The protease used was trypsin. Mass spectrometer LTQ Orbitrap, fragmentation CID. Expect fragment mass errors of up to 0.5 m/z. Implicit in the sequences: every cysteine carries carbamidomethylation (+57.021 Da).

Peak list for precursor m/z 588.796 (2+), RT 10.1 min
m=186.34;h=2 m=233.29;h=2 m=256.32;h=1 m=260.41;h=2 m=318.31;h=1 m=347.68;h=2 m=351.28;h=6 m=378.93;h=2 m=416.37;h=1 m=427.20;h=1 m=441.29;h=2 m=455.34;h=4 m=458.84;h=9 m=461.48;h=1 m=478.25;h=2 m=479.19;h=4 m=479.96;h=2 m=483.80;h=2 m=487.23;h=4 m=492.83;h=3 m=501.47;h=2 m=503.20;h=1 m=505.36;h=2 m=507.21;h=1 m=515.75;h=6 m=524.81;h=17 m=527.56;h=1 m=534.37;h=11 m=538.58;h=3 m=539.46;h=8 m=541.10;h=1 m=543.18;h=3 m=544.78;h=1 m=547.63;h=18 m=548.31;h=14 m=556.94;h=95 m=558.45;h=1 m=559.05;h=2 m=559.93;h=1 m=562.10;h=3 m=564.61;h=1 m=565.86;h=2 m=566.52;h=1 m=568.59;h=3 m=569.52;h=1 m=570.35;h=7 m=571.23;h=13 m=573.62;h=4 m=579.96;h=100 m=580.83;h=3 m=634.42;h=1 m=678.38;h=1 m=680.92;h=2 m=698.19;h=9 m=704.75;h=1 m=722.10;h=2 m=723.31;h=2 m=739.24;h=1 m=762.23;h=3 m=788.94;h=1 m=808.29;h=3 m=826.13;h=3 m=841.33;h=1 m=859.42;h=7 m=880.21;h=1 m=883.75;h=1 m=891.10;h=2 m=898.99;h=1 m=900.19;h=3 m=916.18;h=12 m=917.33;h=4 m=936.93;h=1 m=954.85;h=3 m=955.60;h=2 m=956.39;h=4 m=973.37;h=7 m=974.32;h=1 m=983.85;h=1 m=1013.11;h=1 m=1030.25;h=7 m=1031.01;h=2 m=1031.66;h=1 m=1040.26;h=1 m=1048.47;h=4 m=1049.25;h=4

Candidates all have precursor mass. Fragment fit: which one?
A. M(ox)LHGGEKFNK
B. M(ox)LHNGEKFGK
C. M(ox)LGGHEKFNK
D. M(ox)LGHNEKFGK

D (M(ox)LGHNEKFGK). A count of matched b and y ions gives 7 for A, 11 for B, 7 for C and 15 for D.

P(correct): 0.99
Annotated peaks: [(351.28, "y3"), (479.19, "y4"), (859.42, "y7"), (916.18, "y8"), (458.84, "y8²⁺"), (698.19, "b6"), (826.13, "b7"), (973.37, "b8"), (1030.25, "b9"), (808.29, "b7-H2O"), (956.39, "b8-NH3"), (579.96, "p-H2O²⁺"), (917.33, "y8 M+1"), (974.32, "b8 M+1")]